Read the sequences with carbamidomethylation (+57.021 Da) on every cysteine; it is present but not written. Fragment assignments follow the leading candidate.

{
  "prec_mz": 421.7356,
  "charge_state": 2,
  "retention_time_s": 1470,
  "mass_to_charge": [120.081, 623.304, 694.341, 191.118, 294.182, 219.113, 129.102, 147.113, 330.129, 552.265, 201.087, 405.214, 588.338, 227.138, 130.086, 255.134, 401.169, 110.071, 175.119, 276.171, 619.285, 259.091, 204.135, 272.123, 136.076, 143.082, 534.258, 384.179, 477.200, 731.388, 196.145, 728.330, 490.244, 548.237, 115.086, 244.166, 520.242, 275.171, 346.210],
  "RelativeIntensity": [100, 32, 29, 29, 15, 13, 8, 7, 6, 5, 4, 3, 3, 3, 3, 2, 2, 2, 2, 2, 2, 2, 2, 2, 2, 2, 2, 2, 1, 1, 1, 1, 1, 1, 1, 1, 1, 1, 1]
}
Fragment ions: y1 +K 147.113; y2 +G 204.135; y3 +A 275.171; y4 +A 346.210; y6 +EI 588.338; b2 +(+26)-VE 255.134; b3 +E 384.179; y1-H2O 129.102; y1-NH3 130.086; a2 227.138
Top candidate: (+26)-VEEIAAGK (confidence 40%); alternatively anything else (confidence 60%)
Precursor neutral mass: 841.457 Da

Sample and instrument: This one is from Mus musculus. Recorded for this sample: material: primary myoblasts; genotype: floxed control (Tnf flox); time: 2 days differentiation; extract: nuclear protein fraction. Proteolytic enzyme: trypsin. Peptides were fragmented with HCD and the spectra were recorded on Orbitrap Exploris 480.